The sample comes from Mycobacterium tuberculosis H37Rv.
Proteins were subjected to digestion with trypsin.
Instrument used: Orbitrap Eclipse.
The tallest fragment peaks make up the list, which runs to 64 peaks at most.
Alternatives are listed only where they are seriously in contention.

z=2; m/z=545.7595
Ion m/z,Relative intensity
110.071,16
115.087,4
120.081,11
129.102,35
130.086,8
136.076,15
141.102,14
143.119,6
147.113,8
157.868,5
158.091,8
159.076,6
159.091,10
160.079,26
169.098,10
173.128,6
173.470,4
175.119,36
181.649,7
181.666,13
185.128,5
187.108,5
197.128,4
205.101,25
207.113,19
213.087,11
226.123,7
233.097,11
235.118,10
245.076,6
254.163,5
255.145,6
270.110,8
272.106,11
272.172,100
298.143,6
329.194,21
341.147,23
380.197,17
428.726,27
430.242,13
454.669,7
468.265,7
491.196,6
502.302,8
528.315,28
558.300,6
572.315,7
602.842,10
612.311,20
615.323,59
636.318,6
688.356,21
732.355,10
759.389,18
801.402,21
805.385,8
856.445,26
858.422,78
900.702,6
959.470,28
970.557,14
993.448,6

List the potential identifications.
  MTGWGQTGPR (prob. 0.99)

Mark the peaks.
272.172 = y2; 858.422 = y8; 615.323 = y6; 175.119 = y1; 959.470 = y9; 205.101 = a2; 801.402 = y7; 329.194 = y3; 430.242 = y4; 272.106 = b3-H2O; 233.097 = b2; 159.091 = imm W; 158.091 = y1-NH3; 159.076 = int(TG); 255.145 = y2-NH3; 558.300 = y5; 254.163 = y2-H2O

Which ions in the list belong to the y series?
y1, y2, y3, y4, y5, y6, y7, y8 and y9.

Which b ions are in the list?
b2.

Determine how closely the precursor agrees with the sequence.
Since the calculated m/z is 545.7586, the error works out to +1.7 ppm.

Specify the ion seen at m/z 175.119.
At m/z 175.119 the ion is y1, which denotes the last residue (R), charge 1+.